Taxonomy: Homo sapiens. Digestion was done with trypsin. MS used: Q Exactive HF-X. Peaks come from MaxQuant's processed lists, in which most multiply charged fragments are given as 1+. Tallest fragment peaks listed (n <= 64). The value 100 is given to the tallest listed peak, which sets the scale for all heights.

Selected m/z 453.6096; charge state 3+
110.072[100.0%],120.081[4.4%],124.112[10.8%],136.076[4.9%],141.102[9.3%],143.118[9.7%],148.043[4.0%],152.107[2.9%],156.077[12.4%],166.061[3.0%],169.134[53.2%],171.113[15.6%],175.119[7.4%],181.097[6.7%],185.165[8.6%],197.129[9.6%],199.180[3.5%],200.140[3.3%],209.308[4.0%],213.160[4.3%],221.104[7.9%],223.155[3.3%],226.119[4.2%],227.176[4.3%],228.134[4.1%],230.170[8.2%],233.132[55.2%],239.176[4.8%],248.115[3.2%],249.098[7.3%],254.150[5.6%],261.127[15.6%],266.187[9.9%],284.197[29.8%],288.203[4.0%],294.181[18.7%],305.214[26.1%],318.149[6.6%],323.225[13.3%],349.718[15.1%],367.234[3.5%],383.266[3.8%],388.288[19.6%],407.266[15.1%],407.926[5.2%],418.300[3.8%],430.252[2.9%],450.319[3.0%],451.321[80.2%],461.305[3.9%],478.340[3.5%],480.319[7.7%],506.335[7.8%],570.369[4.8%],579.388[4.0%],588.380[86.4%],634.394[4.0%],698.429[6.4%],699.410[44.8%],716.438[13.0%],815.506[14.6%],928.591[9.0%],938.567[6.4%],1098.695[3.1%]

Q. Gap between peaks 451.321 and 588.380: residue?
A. The residue matching the gap of 137.059 is histidine (H), residue mass 137.059.

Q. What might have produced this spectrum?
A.
* M(+15.99)LGILVQHK(+304.21) (confidence 0.99)

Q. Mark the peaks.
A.
  110.07 imm. H
  143.12 int. LG-CO
  171.11 int. LG
  185.17 int. LV-CO
  197.13 b2-CH4SO
  199.18 int. IL-CO
  200.14 int. VQ-CO
  213.16 int. LV
  227.18 int. IL
  228.13 int. VQ
  233.13 a2
  254.15 b3-CH4SO
  261.13 b2
  284.20 int. LGI
  305.21 whole tag
  318.15 b3
  367.23 b4-CH4SO
  383.27 int. GILV
  451.32 y1
  480.32 b5-CH4SO
  570.37 y2-H2O
  579.39 b6-CH4SO
  588.38 y2
  698.43 y3-H2O
  699.41 y3-NH3
  716.44 y3
  815.51 y4
  928.59 y5
  1098.70 y7